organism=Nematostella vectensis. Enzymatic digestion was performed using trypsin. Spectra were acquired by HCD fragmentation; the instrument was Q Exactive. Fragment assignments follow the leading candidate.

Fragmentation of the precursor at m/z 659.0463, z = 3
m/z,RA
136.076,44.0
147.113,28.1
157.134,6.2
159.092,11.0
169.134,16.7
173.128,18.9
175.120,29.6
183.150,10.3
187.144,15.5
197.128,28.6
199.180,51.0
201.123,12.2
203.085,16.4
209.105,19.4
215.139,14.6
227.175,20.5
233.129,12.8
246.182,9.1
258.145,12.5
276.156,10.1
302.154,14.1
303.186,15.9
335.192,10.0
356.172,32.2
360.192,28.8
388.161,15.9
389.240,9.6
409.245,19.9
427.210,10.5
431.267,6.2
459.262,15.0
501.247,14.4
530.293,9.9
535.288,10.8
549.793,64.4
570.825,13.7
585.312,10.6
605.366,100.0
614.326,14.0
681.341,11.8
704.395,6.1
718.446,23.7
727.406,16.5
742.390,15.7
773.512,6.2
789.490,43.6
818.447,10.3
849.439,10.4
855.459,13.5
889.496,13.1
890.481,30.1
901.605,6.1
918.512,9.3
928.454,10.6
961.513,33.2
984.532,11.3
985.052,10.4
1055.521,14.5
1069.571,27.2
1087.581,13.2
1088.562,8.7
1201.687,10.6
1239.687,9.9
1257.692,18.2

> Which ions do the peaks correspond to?
ion	m/z
y1	147.113
y2	246.182
y3	409.245
y5	605.366
y5^2	303.186
y6	718.446
y7	789.490
b2	227.175
b5	614.326
b6	727.406
b10	1087.581
b12	1257.692
b4-18	459.262
b10-18	1069.571
b10-18^2	535.288
b12-18	1239.687
a2	199.180
internal-PV-28	169.134
internal-LS-28	173.128
internal-IT-28	187.144
internal-PV	197.128
internal-LS	201.123
internal-IT	215.139
internal-GTV	258.145
internal-PVY	360.192
internal-SYH	388.161
internal-LSYH	501.247
Imm-Y	136.076

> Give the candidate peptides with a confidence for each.
LLSYHITTGTVAIPVYVK
How sure: almost certain, 99%
Competing matches: nothing close

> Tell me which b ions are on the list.
b2, b5, b6, b10 and b12.

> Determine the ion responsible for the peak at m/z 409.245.
You are looking at y3 at m/z 409.245, which corresponds to the last 3 residues (YVK), charge 1+.

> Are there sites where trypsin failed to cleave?
No.

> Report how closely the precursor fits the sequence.
Referenced to the computed m/z of 659.0469, the error is -1.0 ppm.